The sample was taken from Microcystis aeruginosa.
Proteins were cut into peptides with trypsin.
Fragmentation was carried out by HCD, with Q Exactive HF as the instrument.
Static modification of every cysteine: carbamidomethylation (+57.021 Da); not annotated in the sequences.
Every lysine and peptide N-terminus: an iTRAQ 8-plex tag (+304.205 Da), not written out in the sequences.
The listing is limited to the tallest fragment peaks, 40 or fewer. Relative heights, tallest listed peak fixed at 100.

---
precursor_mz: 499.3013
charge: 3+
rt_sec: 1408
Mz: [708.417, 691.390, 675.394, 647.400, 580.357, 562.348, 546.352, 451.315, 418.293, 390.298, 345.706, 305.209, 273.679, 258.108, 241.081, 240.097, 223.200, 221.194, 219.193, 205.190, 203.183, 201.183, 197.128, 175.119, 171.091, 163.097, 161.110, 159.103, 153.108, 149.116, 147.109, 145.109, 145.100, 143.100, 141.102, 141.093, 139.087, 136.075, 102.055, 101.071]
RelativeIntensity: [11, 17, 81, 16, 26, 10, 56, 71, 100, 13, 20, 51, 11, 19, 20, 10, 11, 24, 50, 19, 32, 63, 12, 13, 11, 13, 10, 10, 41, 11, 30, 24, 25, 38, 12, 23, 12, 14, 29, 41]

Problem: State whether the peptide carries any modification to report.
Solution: Modifications to report: none.

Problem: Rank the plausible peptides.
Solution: IQEIQEK [very high]

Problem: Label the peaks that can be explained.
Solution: 101.071 = imm. Q; 102.055 = imm. E; 305.209 = intact tag; 345.706 = y(3)-H2O(2+); 390.298 = a(1); 418.293 = b(1); 451.315 = y(1); 546.352 = b(2); 562.348 = y(2)-H2O; 580.357 = y(2); 647.400 = a(3); 675.394 = b(3); 691.390 = y(3)-NH3; 708.417 = y(3)

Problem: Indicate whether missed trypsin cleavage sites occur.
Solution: The peptide contains none.

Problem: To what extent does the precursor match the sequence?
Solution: Calculation gives m/z 499.3028, hence an error of -3.1 ppm.

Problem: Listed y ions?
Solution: y1, y2 and y3.

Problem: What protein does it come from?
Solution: Inosine-5'-monophosphate dehydrogenase (MAE_54850, B0JGP1), residues 123 to 129.